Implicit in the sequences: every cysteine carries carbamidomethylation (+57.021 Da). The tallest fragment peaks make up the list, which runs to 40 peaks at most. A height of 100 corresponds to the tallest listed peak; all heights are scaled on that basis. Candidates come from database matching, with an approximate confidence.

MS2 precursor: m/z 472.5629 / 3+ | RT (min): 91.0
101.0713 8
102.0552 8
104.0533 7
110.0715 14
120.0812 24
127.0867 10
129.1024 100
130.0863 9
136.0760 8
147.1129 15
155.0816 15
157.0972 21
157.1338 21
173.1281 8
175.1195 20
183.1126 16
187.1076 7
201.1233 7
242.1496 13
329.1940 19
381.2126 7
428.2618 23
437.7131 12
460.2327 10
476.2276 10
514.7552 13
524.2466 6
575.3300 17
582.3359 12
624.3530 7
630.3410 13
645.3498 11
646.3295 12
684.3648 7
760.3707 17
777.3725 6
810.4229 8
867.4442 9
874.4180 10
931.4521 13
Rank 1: GVSSGPGPM[Oxidation]GLMGPR
ID confidence: low, 50%
Alternatives: GVSSGPGPMGLM[Oxidation]GPR, low, 45%
The peaks do not settle the modification site.
Protein's organism: Mus musculus; Precursor neutral mass: 1414.667 Da
Annotated peaks (top candidate): 104.05 is imm. M; 127.09 is internal-GP-CO; 129.10 is a2; 155.08 is internal-GP; 157.10 is b2; 175.12 is y1; 187.11 is internal-VS; 329.19 is y3; 437.71 is y8^2; 460.23 is y4; 514.76 is y10^2; 524.25 is b7-H2O; 630.34 is y6; 777.37 is y7; 874.42 is y8; 931.45 is y9

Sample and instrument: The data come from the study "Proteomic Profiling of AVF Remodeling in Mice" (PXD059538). The biological source of the sample is Mus musculus. Enzymatic digestion was performed using trypsin. Spectrometer: Q Exactive HF.